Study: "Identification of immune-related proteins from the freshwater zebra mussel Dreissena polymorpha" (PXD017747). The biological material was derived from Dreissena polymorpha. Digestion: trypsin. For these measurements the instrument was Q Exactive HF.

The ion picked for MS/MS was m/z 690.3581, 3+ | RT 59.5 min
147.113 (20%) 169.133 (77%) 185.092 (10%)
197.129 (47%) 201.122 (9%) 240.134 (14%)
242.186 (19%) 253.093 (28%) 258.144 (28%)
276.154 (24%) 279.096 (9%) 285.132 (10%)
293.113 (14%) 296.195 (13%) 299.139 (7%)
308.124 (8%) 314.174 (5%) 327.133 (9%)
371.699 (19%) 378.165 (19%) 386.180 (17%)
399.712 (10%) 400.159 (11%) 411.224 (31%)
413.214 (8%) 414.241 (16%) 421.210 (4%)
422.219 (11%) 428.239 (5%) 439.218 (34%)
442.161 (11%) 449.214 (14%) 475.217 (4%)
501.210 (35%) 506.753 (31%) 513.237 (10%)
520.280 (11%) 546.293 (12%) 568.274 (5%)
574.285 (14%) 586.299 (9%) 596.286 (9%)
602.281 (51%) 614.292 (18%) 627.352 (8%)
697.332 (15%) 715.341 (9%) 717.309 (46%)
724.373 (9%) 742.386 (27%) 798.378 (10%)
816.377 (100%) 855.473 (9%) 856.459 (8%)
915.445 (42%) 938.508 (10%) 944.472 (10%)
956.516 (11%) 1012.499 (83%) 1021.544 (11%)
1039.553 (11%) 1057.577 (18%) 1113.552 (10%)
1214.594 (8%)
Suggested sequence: LKTFHDITTPVVDYYEK (confidence 99%)
Cleavages seen: 12 of 16; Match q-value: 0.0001; Source protein: adenylate kinase (DPMN_152544, A0A9D4FHM8); Position in protein: 165-181; Species: Dreissena polymorpha; Order not fixed by the main ion series: L1-K2, T3-D6
Assigned peaks:
| m/z | ion |
|---|---|
| 147.113 | y1 |
| 276.154 | y2 |
| 439.218 | y3 |
| 602.281 | y4 |
| 717.309 | y5 |
| 816.377 | y6 |
| 915.445 | y7 |
| 1012.499 | y8 |
| 506.753 | y8^2 |
| 1113.552 | y9 |
| 1214.594 | y10 |
| 242.186 | b2 |
| 742.386 | b6 |
| 371.699 | b6^2 |
| 855.473 | b7 |
| 428.239 | b7^2 |
| 956.516 | b8 |
| 1057.577 | b9 |
| 258.144 | y2-18 |
| 421.210 | y3-18 |
| 724.373 | b6-18 |
| 938.508 | b8-18 |
| 1039.553 | b9-18 |
| 520.280 | b9-18^2 |
| 169.133 | int. PV-28 |
| 197.129 | int. PV |
| 253.093 | int. HD |
| 279.096 | int. DY |
| 285.132 | int. FH |
| 293.113 | int. YE |
| 296.195 | int. PVV |
| 299.139 | int. YY-28 |
| 327.133 | int. YY |
| 378.165 | int. VDY |
| 386.180 | int. TFH |
| 400.159 | int. FHD |
| 411.224 | int. PVVD |
| 442.161 | int. DYY |
| 501.210 | int. TFHD |
| 574.285 | int. PVVDY |